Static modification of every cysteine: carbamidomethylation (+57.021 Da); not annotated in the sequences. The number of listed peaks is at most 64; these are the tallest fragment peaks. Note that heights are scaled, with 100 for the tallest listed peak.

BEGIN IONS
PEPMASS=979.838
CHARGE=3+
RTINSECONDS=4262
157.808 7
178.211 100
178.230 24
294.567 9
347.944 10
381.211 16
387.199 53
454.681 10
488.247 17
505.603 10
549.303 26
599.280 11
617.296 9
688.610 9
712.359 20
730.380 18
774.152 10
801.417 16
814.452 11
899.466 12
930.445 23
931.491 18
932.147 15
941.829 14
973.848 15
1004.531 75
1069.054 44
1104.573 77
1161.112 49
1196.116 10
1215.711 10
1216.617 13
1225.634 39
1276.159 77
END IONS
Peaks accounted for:
y3 +YAK: 381.211
y5 +PA: 549.303
y6 +Y: 712.359
y16²⁺: 899.466
y18²⁺ +PI: 1004.531
y19²⁺ +E: 1069.054
y20²⁺ +A: 1104.573
y21²⁺ +L: 1161.112
y22²⁺ +E: 1225.634
y23²⁺ +T: 1276.159
b3 +SGK(gg): 387.199
b4 +T: 488.247
b5 +E: 617.296
b6 +L: 730.380
b7 +A: 801.417
b8 +E: 930.445
b5-H2O: 599.280
Top candidate: SGK(gg)TELAEPIAIRPTSETVMYPAYAK (highly likely)
PTMs: a diglycine remnant of ubiquitin on K3; Intensity explained: 66%; Backbone bonds with an ion: 10 of 25; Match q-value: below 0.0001; Taxon: Homo sapiens; Precursor neutral mass: 2936.492 Da; Residues whose order the peaks leave open: S1-K3, P9-I10, A11-M20, P22-A23, Y24-K26

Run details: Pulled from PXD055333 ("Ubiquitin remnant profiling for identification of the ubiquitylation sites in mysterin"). Sample origin: Homo sapiens. The sample was digested using trypsin. Note that the data were acquired on Orbitrap Fusion Lumos with HCD fragmentation.